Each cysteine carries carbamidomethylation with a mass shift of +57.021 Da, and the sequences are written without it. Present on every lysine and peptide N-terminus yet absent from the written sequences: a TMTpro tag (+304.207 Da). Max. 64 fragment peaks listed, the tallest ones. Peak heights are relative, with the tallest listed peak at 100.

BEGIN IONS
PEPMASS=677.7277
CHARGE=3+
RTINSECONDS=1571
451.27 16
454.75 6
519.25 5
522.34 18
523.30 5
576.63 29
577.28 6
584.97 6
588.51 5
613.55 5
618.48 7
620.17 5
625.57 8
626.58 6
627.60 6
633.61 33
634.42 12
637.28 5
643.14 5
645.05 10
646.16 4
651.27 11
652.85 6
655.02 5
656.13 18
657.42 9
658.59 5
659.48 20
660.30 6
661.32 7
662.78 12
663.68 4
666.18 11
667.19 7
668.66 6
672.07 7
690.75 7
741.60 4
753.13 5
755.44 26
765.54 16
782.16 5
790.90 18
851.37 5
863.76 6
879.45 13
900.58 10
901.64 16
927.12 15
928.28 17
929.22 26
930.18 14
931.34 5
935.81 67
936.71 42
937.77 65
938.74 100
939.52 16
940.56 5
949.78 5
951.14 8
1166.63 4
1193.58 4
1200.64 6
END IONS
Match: KQATN(+0.98)NNEAK (0.85); else KQATNN(+0.98)NEAK (0.10)
Too few site-determining ions to place the modification firmly.
Formula: C68[13C]21H150N18[15N]6O28
Calculated mass: 2030.1578 Da
Precursor mass error: +1.7 ppm
Intensity explained: 22%
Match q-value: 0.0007
Source protein: Retinol dehydrogenase 10 (RDH10, Q8IZV5)
Location: 329-338
Neutral mass: 2030.161 Da
Residues the ladder does not order: K1-Q2, A3-N5
Peak assignments for the leading candidate: b6^2 (633.61); b5^2 (576.63); b8^2 (755.44); y2 (522.34); b9^2 (790.90); y1 (451.27); y4 (765.54); y5 (879.45); y3 (651.27); y2 iso1 (523.30); y8 (1166.63)

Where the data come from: Species: Homo sapiens. The sample: material: retina (macular punch inferior to fovea); mixed in multiplex: post-mortem interval 12 h and 18 h, 7 donors; fraction: high pH fraction 26% acetonitrile. Proteins were subjected to digestion with trypsin. Instrument and fragmentation method: Orbitrap Eclipse, CID. Expect fragment mass errors of up to 0.5 m/z.